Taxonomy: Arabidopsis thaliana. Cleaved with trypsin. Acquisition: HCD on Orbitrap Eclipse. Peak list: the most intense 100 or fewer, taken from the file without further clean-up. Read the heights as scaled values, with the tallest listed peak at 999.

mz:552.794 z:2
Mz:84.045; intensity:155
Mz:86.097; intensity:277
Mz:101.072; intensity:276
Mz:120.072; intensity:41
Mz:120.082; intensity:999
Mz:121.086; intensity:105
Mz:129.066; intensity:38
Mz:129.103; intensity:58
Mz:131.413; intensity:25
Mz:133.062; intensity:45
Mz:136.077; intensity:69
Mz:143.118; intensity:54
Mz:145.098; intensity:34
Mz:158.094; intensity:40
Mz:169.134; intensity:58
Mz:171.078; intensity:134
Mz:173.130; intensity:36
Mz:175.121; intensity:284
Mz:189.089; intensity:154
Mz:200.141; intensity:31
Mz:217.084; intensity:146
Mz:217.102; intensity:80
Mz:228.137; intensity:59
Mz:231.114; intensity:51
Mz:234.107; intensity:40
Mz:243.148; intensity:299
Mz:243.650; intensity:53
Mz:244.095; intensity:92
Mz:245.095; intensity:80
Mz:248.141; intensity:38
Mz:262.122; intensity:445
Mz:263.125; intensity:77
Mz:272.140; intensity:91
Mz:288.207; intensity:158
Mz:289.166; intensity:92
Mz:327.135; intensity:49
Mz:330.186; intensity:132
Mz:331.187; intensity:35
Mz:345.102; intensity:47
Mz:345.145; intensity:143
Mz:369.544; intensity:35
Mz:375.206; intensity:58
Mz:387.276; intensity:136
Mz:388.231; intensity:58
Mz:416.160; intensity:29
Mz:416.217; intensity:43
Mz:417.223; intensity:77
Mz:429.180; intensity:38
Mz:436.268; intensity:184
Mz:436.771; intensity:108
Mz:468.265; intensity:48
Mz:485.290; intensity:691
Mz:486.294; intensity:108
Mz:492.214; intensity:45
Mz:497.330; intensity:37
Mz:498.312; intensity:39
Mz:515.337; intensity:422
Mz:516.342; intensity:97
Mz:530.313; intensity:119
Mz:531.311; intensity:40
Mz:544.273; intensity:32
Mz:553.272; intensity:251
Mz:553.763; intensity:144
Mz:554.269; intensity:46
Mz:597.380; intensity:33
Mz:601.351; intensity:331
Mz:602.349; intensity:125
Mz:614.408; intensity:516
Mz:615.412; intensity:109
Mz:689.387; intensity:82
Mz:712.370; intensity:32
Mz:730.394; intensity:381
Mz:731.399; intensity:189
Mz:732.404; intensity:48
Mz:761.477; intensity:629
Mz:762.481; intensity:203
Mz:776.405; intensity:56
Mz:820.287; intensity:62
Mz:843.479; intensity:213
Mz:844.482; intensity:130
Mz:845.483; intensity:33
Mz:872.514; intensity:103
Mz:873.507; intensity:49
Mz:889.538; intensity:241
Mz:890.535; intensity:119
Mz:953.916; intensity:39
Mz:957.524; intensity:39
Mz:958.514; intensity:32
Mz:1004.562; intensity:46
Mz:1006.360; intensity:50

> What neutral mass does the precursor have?
1103.573 Da [(m/z − 1.00728) × 2].

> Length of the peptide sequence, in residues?
Number of residues: 9.

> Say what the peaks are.
y(1) 175.121 | y(2) 289.166 | y(3) 417.223 | y(4) 530.313 | y(5) 601.351 | y(6) 730.394 | y(7) 843.479 | y(8) 957.524 | b(2) 262.122 | b(3) 375.206 | y(1)-NH3 158.094 | y(2)-NH3 272.140 | b(2)-NH3 245.095 | imm. E-H2O 84.045 | imm. L/I 86.097 | imm. Q 101.072 | imm. F 120.082 | imm. F+i 121.086 | b(2)+i 263.125 | y(5)+i 602.349 | y(6)+i 731.399 | y(6)+2i 732.404 | y(7)+i 844.482 | y(7)+2i 845.483

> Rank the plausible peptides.
- FNIEALQNR - confident
Likely also present: TDQFVQVLR (2+, m/z 553.30): b(2) 217.084 | y(2) 288.207 | b(3) 345.145 | y(3) 387.276 | b(4) 492.214 | y(4) 515.337 | y(5) 614.408 | y(6) 761.477 | y(7) 889.538 | y(8) 1004.562